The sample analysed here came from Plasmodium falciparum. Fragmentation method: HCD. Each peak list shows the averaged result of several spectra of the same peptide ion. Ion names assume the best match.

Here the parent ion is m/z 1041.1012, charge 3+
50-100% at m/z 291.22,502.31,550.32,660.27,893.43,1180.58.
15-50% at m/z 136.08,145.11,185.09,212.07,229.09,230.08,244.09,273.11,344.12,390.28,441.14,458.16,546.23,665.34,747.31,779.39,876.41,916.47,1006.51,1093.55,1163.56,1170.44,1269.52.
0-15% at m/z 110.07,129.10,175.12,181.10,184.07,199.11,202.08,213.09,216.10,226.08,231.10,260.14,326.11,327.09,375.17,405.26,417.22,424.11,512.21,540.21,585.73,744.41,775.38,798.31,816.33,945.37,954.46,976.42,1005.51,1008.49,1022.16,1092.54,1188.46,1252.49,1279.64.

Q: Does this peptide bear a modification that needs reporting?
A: Yes, it bears an iTRAQ 4-plex tag on the N-terminus, phosphorylation on S7, carbamidomethylation on C24 and an iTRAQ 4-plex tag on K26.

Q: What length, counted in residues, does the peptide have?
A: 26 amino acid residues.

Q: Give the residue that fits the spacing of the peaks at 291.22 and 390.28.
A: That is a gap of 99.06, so it matches valine (V) (residue mass 99.07).

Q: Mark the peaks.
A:
- 291.22: y1 +K[+144.1021]
- 390.28: y2 +V
- 550.32: y3 +C[+57.0215]
- 665.34: y4 +D
- 779.39: y5 +N
- 893.43: y6 +N
- 1006.51: y7 +L
- 1093.55: y8 +S
- 1180.58: y9 +S
- 1279.64: y10 +V
- 260.14: b1 +[+144.1021]-D
- 375.17: b2 +D
- 546.23: b4 +GN
- 660.27: b5 +N
- 747.31: b6 +S
- 876.41: y6-17
- 1163.56: y9-17
- 816.33: b7-98
- 945.37: b8-98
- 1188.46: b10-98
- 184.07: int(NS-18)
- 202.08: int(NS)
- 216.10: int(EN-28)
- 226.08: int(EN-18)
- 229.09: int(NN)
- 230.08: int(ND)
- 244.09: int(EN)
- 344.12: int(NND)
- 145.11: tag ion

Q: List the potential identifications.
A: [+144.1021]-DDGNNSS[+79.9663]ENEVGGNNDVSSLNNDC[+57.0215]VK[+144.1021]
Chance of being right: 95%
Other contenders: [+144.1021]-DDGNNS[+79.9663]SENEVGGNNDVSSLNNDC[+57.0215]VK[+144.1021] (confidence 5%)

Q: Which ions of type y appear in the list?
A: y1, y2, y3, y4, y5, y6, y7, y8, y9 and y10.